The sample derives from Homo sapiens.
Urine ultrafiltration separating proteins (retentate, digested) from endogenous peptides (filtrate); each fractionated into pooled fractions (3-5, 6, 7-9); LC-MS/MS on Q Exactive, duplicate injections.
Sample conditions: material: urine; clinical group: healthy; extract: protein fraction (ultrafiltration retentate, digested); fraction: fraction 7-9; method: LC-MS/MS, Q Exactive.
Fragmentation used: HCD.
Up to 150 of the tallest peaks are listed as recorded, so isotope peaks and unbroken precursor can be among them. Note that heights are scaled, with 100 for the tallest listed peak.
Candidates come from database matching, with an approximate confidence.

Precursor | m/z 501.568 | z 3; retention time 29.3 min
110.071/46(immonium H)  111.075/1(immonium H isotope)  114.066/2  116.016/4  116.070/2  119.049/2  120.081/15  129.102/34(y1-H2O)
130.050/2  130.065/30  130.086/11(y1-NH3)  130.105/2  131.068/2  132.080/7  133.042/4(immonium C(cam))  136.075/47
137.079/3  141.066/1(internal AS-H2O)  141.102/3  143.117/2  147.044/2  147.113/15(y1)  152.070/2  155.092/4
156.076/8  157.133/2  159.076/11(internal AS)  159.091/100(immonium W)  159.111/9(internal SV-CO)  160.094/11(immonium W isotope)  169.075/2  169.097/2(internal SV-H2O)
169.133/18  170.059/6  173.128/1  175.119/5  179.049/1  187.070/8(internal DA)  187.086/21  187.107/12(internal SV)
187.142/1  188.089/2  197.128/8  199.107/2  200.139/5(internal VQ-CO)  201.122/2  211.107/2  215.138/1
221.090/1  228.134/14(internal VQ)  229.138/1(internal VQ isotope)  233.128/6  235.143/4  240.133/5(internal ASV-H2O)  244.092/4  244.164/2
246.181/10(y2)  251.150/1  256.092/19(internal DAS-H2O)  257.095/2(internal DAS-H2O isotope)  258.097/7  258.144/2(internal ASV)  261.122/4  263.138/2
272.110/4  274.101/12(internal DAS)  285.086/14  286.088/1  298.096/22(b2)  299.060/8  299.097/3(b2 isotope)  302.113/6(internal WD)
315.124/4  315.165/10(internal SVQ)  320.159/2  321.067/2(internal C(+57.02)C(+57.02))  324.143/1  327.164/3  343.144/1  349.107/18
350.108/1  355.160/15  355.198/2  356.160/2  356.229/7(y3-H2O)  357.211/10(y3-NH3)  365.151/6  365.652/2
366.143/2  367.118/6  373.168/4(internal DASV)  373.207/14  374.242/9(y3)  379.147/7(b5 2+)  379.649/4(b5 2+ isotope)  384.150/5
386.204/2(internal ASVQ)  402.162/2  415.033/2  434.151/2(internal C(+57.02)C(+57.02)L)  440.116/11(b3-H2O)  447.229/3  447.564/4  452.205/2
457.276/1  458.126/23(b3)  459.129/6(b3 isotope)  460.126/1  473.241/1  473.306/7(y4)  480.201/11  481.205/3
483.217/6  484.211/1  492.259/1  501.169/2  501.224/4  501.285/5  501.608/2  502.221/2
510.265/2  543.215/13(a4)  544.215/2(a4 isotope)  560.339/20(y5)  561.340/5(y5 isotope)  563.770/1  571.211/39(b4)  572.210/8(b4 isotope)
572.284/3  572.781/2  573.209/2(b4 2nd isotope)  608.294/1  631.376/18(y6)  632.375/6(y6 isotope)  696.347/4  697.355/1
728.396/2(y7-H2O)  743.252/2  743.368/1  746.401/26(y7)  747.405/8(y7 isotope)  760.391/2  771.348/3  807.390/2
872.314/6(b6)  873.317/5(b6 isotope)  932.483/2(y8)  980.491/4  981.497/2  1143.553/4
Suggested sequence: HC(+57.02)C(+57.02)LWDASVQVK
P(correct): 99%
Mods: carbamidomethylation on C2 and carbamidomethylation on C3
Calculated monoisotopic mass: 1501.6806 Da
Matched intensity: 59%
Backbone bonds with an ion: 10 of 11
Protein match: Uromodulin (UMOD, P07911)
Order not fixed by the main ion series: H1-C2